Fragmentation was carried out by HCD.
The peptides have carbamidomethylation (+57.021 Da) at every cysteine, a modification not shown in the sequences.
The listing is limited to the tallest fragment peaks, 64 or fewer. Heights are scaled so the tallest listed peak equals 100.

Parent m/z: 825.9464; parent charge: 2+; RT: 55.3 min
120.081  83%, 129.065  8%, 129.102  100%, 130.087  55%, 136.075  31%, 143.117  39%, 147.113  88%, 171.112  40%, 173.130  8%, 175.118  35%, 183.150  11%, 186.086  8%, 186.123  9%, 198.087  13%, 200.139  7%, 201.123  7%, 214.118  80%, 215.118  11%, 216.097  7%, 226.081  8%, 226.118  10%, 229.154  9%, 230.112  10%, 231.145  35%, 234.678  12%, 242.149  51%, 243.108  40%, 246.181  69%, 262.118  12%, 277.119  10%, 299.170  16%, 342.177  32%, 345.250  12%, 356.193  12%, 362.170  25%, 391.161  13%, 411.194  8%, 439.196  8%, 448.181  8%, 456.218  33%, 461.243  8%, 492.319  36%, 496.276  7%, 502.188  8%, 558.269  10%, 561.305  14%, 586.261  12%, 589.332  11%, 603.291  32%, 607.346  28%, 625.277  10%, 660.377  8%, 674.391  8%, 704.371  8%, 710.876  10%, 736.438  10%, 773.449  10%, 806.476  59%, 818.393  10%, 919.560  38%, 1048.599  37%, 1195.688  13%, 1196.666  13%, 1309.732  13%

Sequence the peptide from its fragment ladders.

Neutral precursor mass: 1649.878 Da, from m/z 825.9464 at charge 2+.

Starting from water plus a proton (19.018), the y series reads from the C-terminus:
y1 147.113: +128.095 = K
y2 246.181: +99.068 = V
y3 345.250: +99.069 = V
y4 492.319: +147.069 = F
y5 607.346: +115.027 = D
y7 806.476: +199.130 = a mass that would fit A + K
y8 919.560: +113.084 = L/I
y9 1048.599: +129.039 = E
The whole peptide (MH+) lies 602.29 above the last y ion, matching residues left unassigned

Take a proton (1.007) as the start and read the b series from the N-terminus:
b2 214.118: +213.111 = a mass that would fit G + R, or N + V
b3 342.177: +128.059 = Q
b4 456.218: +114.041 = N
b5 603.291: +147.073 = F

Result: [213.111 Da]QNFEL[199.130 Da]DFVVK, incomplete where a mass is shown. L is written for L/I.

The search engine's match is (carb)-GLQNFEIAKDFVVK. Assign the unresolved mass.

213.111 Da is (carb)-GL, whose residues add up to 213.111.
199.130 Da is AK, whose residues add up to 199.132.
Its calculated mass is 1649.878 Da, and the precursor gives 1649.878.

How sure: confident, 99%
Peak assignments:
147.11  y1
246.18  y2
345.25  y3
492.32  y4
607.35  y5
806.48  y7
919.56  y8
1048.60  y9
214.12  b2
342.18  b3
456.22  b4
603.29  b5
129.10  y1-H2O
130.09  y1-NH3
229.15  y2-NH3
589.33  y5-H2O
710.88  y12-NH3^2
439.20  b4-NH3
586.26  b5-NH3
186.12  a2
200.14  internal-AK
242.15  internal-LQ
243.11  internal-QN
262.12  internal-NF
277.12  internal-FE
356.19  internal-LQN
362.17  internal-DFV
391.16  internal-NFE
461.24  internal-FEIA
120.08  immonium F